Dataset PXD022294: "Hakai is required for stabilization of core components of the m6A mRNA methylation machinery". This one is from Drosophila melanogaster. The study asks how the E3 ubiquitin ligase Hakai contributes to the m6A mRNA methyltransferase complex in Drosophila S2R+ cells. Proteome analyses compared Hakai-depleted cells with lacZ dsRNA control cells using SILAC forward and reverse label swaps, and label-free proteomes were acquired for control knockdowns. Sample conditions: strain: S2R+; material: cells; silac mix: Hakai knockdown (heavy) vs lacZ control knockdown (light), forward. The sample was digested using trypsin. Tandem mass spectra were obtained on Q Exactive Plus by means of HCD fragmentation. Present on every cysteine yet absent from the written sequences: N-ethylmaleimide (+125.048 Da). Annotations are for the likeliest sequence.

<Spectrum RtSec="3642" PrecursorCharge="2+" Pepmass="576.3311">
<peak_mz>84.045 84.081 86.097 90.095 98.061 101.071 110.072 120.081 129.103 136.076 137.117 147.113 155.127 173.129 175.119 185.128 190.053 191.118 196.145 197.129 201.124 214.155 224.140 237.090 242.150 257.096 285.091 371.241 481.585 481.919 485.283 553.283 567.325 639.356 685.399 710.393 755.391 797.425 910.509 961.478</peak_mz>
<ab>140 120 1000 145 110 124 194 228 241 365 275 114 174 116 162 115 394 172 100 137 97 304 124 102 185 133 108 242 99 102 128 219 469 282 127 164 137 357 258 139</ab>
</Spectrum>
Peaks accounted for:
155.127	y1
639.356	y6
710.393	y7
797.425	y8
910.509	y9
242.150	b2
137.117	y1-H2O
224.140	b2-H2O
101.071	a1
214.155	a2
567.325	precursor-H2O++
173.129	int LS-CO
201.124	int LS
84.045	immonium Q-NH3
86.097	immonium L/I
Putative peptide: QLLSAGIDQAK[Label:13C(6)15N(2)] (99%)
Modified residues: a heavy SILAC label on K11
Elemental formula: C43[13C]6H86N12[15N]2O17
Theoretical neutral mass: 1150.6437 Da
Precursor error: +3.4 ppm
Share of listed intensity explained: 50%
Cleavages seen: 5 of 10
From protein: CDC45L (Cdc45, O96989)
Location: 423-433
Species: Drosophila melanogaster
Measured neutral mass: 1150.648 Da
Order not fixed by the main ion series: Q1-L2, G6-A10